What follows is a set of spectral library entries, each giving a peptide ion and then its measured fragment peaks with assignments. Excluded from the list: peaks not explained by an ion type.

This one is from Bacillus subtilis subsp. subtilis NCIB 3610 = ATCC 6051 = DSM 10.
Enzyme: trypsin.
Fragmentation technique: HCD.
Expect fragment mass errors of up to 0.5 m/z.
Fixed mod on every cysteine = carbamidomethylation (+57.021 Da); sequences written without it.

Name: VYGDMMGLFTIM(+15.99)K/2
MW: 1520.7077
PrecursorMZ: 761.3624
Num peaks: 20
235.15 100 a2
263.03 35 b2
276.05 8 y2-H2O
294.16 32 y2
302.19 7 b3-H2O
320.18 10 b3
390.12 6 y3-NH3
407.19 15 y3
435.22 20 b4
490.17 8 y4-H2O
508.21 24 y4
538.16 7 a5
655.26 25 y5
752.34 9 precursor-H2O 2+
768.27 8 y6
825.33 38 y7
826.26 9 y7 isotope
956.38 21 y8
957.53 8 y8 isotope
1087.40 11 y9
P(correct): 0.99

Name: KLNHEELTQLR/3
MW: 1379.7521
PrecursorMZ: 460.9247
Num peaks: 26
224.15 6 b2-H2O
242.12 7 b2
311.75 27 b5 2+
376.35 38 b6 2+
399.15 17 y3-NH3
416.22 50 y3
417.33 15 y3 isotope
432.60 7 b7 2+
476.20 21 b4-NH3
483.33 9 b8 2+
493.23 26 b4
500.19 9 y4-NH3
504.22 7 y8-H2O 2+
513.52 43 y8 2+
517.16 100 y4
518.20 32 y4 isotope
570.25 25 y9 2+
622.21 8 b5
626.95 45 y10 2+
630.29 60 y5
631.39 19 y5 isotope
751.34 11 b6
759.33 52 y6
760.41 13 y6 isotope
888.36 25 y7
889.41 10 y7 isotope
P(correct): 0.99

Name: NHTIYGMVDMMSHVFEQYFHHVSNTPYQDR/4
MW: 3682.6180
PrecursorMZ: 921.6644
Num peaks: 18
224.10 9 a2
252.11 100 b2
290.06 6 y2
291.15 7 y4 2+
335.14 20 b3-H2O
353.13 26 b3
354.26 6 b3 isotope
448.14 20 b4-H2O
466.13 13 b4
817.27 8 b7
885.21 12 y21 3+
980.36 36 y8
1031.29 9 b9
1032.32 7 b9 isotope
1034.93 27 y16 2+
1079.44 25 y9
1080.53 16 y9 isotope
1196.34 19 y19 2+
P(correct): 0.99

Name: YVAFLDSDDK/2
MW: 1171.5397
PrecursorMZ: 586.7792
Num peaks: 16
235.12 100 a2
245.15 17 b2-H2O or y2-NH3
262.16 17 y2
263.17 34 b2
334.08 12 b3
360.17 7 y3-NH3
377.04 6 y3
464.22 15 y4
577.86 14 precursor-H2O 2+
579.15 16 y5
580.25 6 y5 isotope
692.23 19 y6
839.22 13 y7
892.34 6 y8-H2O
910.32 53 y8
1009.44 6 y9
P(correct): 0.99

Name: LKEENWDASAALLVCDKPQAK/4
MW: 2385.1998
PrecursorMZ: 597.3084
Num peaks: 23
242.20 34 b2
343.20 26 a3
371.31 22 b3
443.28 92 y4
444.26 23 y4 isotope
473.46 73 y8 2+
529.89 100 y15 3+ or y9 2+
571.28 36 y5
572.42 17 y5 isotope
586.65 76 y10 2+
614.23 17 b5
621.94 72 y11 2+
657.69 74 y12 2+
686.25 19 y6
701.09 67 y13 2+
846.33 86 y7
847.33 39 y7 isotope
897.30 20 b7-H2O
915.35 26 b7
945.36 69 y8
946.41 36 y8 isotope
1058.48 34 y9
1059.50 24 y9 isotope
P(correct): 0.99